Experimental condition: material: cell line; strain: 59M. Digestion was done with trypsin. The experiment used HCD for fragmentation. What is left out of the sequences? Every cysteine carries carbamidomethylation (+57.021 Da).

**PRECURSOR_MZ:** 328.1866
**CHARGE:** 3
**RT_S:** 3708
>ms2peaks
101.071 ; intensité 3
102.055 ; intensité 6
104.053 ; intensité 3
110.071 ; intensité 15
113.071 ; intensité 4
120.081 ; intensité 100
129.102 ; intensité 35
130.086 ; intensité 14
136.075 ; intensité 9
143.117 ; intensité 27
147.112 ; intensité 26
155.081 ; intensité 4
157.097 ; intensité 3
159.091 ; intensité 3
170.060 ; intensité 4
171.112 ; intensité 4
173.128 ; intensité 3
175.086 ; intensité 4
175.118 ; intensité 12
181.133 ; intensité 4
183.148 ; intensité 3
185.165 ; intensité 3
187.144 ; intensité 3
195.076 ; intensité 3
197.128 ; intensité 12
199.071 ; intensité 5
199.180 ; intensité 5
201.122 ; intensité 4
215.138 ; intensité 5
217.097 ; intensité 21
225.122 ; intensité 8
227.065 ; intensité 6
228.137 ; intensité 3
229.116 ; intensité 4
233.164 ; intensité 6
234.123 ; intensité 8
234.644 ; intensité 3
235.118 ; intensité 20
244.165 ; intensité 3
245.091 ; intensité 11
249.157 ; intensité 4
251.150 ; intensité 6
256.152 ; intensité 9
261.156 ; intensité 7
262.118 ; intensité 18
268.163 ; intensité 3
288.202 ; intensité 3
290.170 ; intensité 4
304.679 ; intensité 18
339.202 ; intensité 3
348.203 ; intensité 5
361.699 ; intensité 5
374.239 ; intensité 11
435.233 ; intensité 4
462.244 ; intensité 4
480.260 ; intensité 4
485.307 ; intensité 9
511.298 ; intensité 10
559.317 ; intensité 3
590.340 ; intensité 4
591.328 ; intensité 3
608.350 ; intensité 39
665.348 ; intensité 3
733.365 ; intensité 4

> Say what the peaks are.
immonium H 110.071 | immonium F 120.081 | y1-H2O 129.102 | y1-NH3 130.086 | y1 147.112 | a2 233.164 | internal FN-CO 234.123 | internal PH 235.118 | internal HL 251.150 | y4(2+) 256.152 | b2 261.156 | internal FN 262.118 | y5(2+) 304.679 | internal PHL 348.203 | b6(2+) 361.699 | y3 374.239 | y7(2+) 435.233 | internal NPHL 462.244 | y4 511.298 | y5-NH3 591.328 | y5 608.350

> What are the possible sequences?
  IFNPHLNK [secure]

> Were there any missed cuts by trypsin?
No missed cleavages.